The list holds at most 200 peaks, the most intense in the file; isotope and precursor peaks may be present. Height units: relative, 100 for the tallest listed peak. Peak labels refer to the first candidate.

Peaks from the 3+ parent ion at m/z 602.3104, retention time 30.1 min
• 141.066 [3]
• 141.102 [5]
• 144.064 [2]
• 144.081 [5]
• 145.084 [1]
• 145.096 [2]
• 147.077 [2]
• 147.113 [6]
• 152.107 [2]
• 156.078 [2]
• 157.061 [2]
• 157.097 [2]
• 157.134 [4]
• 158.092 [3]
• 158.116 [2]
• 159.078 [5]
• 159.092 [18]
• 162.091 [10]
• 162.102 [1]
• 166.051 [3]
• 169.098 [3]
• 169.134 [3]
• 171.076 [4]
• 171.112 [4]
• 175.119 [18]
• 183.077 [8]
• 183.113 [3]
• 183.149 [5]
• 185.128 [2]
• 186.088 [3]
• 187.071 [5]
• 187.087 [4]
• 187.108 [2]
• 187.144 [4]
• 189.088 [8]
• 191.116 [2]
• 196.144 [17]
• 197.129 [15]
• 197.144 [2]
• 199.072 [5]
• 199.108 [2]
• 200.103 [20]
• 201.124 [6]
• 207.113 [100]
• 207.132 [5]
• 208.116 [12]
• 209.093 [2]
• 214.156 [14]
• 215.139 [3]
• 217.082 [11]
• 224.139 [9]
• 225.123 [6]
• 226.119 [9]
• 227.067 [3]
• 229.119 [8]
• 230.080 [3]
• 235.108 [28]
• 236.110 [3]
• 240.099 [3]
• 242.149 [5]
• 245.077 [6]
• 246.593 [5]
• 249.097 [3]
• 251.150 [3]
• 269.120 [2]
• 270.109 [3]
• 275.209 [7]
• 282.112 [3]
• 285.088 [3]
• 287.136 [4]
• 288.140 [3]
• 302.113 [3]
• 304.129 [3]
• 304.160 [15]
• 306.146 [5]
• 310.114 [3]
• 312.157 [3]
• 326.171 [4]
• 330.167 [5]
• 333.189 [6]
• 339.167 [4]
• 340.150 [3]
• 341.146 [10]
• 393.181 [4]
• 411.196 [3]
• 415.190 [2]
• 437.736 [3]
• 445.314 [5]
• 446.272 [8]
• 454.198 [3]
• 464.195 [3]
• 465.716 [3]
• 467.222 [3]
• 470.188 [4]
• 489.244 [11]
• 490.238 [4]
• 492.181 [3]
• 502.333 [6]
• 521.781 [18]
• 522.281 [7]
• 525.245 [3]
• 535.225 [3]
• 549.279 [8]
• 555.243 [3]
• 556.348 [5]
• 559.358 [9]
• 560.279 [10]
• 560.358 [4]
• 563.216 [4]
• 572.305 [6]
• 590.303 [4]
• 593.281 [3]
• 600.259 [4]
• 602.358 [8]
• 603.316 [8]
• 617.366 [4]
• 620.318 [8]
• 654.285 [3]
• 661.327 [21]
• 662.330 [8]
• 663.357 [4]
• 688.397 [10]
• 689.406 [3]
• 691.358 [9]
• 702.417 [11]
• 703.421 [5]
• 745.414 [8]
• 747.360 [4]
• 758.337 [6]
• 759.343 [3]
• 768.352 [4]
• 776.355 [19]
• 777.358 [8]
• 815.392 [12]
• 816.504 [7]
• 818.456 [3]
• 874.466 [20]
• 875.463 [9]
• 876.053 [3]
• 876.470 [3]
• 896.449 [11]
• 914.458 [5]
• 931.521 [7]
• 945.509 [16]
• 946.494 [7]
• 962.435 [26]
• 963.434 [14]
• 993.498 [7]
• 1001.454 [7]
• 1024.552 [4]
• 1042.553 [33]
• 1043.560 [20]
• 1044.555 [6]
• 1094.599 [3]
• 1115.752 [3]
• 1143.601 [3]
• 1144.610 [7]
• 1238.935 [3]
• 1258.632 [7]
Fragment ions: [(147.113, "y1 +K"), (275.209, "y2 +K"), (445.314, "y4 +GL"), (702.417, "y6 +EQ"), (874.466, "y8 +GD"), (437.736, "y8(2+)"), (945.509, "y9 +A"), (1042.553, "y10 +P"), (521.781, "y10(2+)"), (1143.601, "y11 +T"), (572.305, "y11(2+)"), (1258.632, "y12 +D"), (235.108, "b2 +SF"), (306.146, "b3 +A"), (556.348, "y5-NH3"), (1024.552, "y10-H2O"), (207.113, "a2"), (226.119, "int PAG"), (312.157, "int LDT-H2O"), (330.167, "int LDT"), (341.146, "int PAGD"), (470.188, "int PAGDE"), (208.116, "a2 M+1"), (236.110, "b2 M+1"), (522.281, "y10(2+) M+1"), (703.421, "y6 M+1"), (875.463, "y8 M+1"), (876.470, "y8 M+2"), (1043.560, "y10 M+1"), (1044.555, "y10 M+2")]
Best match: SFAQLDTPAGDEQGLKK
Est. probability: 90%
Modified residues: none
Formula: C78H125N21O28
Calculated mass: 1803.9003 Da
Mass error: +5.0 ppm
Matched intensity: 34%
Backbone bonds with an ion: 11 of 16
Protein: Eukaryotic translation initiation factor 3 subunit B (PRT1, A0A175VUQ0)
Residues: 292-308
Protein's organism: Madurella mycetomatis
Measured neutral mass: 1803.909 Da

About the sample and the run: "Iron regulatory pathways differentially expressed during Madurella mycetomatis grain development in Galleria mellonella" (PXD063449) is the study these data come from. Sample from Madurella mycetomatis. The sample: strain: MM55; material: mycelia; treatment: iron limitation; time: 7 days; medium: iron-deplete yeast nitrogen base with glucose and glutamine, pH 6.5; extract: SDS lysate, FASP tryptic digest. The protease here was trypsin. MS2 spectra: HCD, acquired on Q Exactive.